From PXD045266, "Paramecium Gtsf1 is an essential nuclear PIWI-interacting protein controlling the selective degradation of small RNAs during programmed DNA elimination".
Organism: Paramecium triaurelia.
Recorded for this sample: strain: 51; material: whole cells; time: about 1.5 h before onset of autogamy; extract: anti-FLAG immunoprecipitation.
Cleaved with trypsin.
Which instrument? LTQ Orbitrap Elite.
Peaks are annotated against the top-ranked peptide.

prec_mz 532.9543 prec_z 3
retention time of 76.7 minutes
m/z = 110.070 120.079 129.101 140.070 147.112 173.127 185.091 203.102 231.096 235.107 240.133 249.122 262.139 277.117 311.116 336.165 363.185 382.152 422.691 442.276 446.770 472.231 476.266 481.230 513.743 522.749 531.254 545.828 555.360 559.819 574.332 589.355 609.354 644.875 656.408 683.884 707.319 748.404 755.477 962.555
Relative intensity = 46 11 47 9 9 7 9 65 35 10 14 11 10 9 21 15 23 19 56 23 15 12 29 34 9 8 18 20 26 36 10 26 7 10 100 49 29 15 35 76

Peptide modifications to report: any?
No, none.

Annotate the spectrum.
147.112 y1+, 262.139 y2+, 363.185 y3+, 476.266 y4+, 589.355 y5+, 962.555 y8+, 545.828 y9++, 683.884 y11++, 748.404 y12++, 231.096 b2+, 129.101 y1-H2O+, 203.102 a2+, 120.079 immonium F

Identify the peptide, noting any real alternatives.
TEFEKPYILITDK (0.99)

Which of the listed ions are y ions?
y1, y2, y3, y4, y5, y8, y9, y11 and y12.